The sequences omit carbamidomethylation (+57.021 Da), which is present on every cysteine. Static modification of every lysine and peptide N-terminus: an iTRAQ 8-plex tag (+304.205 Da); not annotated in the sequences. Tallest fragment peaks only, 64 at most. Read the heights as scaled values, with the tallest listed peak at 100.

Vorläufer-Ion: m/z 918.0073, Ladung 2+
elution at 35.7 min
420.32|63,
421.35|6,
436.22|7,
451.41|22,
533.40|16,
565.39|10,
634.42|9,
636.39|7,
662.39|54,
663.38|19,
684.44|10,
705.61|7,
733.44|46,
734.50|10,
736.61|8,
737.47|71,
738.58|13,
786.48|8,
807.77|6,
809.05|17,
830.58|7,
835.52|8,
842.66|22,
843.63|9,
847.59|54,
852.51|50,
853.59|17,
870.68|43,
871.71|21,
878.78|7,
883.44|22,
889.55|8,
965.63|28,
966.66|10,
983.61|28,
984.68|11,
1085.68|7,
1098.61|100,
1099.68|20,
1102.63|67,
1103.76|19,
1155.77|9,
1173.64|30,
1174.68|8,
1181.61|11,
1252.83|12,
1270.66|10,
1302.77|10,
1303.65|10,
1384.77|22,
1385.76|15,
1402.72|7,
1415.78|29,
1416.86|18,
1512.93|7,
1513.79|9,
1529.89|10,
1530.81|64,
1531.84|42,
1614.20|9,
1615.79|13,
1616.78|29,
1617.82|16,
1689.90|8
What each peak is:
  420.32 b1+
  421.35 b1+ isotope
  436.22 b5++
  451.41 y1+
  533.40 b2+
  565.39 y2+
  634.42 a3+
  636.39 y3+
  662.39 b3+
  663.38 b3+ isotope
  705.61 a4+
  733.44 b4+
  734.50 b4+ isotope
  737.47 y4+
  738.58 y4+ isotope
  835.52 y5-NH3+
  852.51 y5+
  853.59 y5+ isotope
  870.68 b5+
  871.71 b5+ isotope
  965.63 y6+
  966.66 y6+ isotope
  983.61 b6+
  984.68 b6+ isotope
  1085.68 y7-NH3+
  1098.61 b7+
  1099.68 b7+ isotope
  1102.63 y7+
  1103.76 y7+ isotope
  1155.77 y8-H2O+
  1173.64 y8+
  1174.68 y8+ isotope
  1181.61 b8-H2O+
  1270.66 b9+
  1302.77 y9+
  1303.65 y9+ isotope
  1384.77 b10+
  1385.76 b10+ isotope
  1415.78 y10+
  1416.86 y10+ isotope
Ranking:
1) DLEAHIDTANK (near certain, 99%)
Modified residues: only the fixed ones; Chemical formula: C65[13C]14H131N21[15N]2O26; Explained intensity: 70%; Cleavages seen: 10 of 10; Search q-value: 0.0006; From protein: Myosin-9 (Myh9, Q62812); Protein positions: 1622-1632; Neutral mass: 1834.000 Da

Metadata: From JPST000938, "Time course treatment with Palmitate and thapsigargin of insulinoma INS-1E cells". The sample originates from Rattus rattus. Sample conditions: material: INS-1E insulinoma cells; strain: INS-1E. Enzymatic digestion was performed using trypsin. Instrument used: LTQ Orbitrap Velos. Fragmentation used: CID. Expect fragment mass errors of up to 0.5 m/z.